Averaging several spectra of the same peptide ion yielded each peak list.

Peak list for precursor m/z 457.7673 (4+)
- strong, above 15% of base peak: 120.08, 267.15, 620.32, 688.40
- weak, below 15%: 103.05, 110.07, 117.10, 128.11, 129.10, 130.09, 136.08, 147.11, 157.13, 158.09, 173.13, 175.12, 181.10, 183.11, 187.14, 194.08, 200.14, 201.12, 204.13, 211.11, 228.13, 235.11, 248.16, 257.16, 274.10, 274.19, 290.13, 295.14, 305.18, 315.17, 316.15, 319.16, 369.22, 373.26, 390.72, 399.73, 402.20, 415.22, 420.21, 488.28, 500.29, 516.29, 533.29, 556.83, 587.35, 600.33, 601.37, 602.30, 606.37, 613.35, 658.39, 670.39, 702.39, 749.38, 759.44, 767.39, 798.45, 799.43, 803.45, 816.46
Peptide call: M(ox)LDKIVIANRGEIALR
P(correct): 0.90
Close rivals: nothing close
Formula: C79H142N24O23S
Calculated monoisotopic mass: 1827.0400 Da
Species: Escherichia coli
Marked peaks: y1+ at 175.12, y5+ at 601.37, y6+ at 658.39, y9++ at 500.29, y10++ at 556.83, y11++ at 606.37, y1-NH3+ at 158.09

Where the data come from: The sample under study is from Escherichia coli. The technique used to fragment the peptides was HCD.